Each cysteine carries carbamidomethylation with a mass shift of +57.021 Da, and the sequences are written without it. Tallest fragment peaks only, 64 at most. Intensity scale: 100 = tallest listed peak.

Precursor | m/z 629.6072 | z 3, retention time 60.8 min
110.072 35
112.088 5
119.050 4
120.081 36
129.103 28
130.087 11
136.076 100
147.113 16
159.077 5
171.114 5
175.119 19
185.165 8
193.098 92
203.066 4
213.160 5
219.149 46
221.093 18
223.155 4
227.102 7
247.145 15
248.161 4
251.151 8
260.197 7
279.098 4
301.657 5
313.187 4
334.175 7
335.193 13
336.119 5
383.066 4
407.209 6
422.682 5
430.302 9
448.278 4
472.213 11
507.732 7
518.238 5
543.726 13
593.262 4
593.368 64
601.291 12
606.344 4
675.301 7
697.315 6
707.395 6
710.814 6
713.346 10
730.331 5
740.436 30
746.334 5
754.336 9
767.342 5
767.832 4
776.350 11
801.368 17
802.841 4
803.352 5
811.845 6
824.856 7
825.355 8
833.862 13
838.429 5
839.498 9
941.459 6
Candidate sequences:
#1 GYDSAGLAVVDAEGHMTR plus a potassium ion in place of a proton (+37.956 Da), site not determined (0.40)
Annotated peaks: {"136.076": "immonium Y", "193.098": "a2", "110.072": "immonium H", "175.119": "y1", "221.093": "b2", "801.368": "y7", "833.862": "y16²⁺", "601.291": "y5", "776.350": "y15²⁺", "825.355": "y16-NH3²⁺", "824.856": "y16-H2O²⁺", "697.315": "y13²⁺", "407.209": "y3", "730.331": "y6", "171.114": "GL internal", "112.088": "immonium R-NH3", "159.077": "SA internal", "336.119": "b3", "767.342": "y15-H2O²⁺", "203.066": "DS internal", "767.832": "y15-NH3²⁺", "279.098": "YD internal", "313.187": "AGLA internal"}

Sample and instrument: Digestion was done with trypsin. MS2 spectra: HCD, acquired on Q Exactive HF.